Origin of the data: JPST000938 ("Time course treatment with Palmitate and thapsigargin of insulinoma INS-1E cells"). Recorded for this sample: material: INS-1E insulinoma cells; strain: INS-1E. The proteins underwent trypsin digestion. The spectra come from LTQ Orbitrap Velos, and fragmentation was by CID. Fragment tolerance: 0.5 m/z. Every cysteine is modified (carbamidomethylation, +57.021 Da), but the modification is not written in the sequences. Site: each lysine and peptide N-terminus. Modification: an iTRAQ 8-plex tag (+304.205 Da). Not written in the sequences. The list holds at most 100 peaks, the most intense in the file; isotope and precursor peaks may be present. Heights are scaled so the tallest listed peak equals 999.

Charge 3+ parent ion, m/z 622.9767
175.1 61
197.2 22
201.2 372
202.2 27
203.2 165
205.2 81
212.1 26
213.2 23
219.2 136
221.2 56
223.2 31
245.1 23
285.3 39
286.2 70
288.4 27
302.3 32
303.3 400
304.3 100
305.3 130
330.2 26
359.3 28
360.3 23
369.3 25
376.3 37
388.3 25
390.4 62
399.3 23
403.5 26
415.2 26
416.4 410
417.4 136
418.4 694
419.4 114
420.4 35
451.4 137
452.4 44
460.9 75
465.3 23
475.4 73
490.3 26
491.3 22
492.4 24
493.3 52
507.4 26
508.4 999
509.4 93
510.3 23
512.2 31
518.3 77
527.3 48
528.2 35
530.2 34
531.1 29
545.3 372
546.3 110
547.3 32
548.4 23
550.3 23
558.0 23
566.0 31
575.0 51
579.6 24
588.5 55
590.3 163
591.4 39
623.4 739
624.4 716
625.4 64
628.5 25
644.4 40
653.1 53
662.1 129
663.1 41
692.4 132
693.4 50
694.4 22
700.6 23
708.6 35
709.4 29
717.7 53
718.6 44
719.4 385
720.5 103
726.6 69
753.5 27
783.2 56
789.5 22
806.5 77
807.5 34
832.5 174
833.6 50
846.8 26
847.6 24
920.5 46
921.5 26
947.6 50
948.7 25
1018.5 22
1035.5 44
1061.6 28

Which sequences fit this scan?
IGDELDNNM(ox)ELQR
Match confidence: 99%
Other contenders: none found

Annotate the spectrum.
{"175.1": "y1", "303.3": "y2", "390.4": "a1", "399.3": "y3-NH3", "416.4": "y3", "417.4": "y3 isotope", "418.4": "b1", "419.4": "b1 isotope", "475.4": "b2", "545.3": "y4", "546.3": "y4 isotope", "590.3": "b3", "591.4": "b3 isotope", "662.1": "b9++", "692.4": "y5", "693.4": "y5 isotope", "719.4": "b4", "720.5": "b4 isotope", "806.5": "y6", "807.5": "y6 isotope", "832.5": "b5", "833.6": "b5 isotope", "920.5": "y7", "921.5": "y7 isotope", "947.6": "b6", "948.7": "b6 isotope", "1035.5": "y8", "1061.6": "b7"}

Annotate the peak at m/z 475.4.
The signal at m/z 475.4 corresponds to b2, namely the first 2 residues (IG), charge 1+.

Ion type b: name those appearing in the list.
b1, b2, b3, b4, b5, b6, b7 and b9.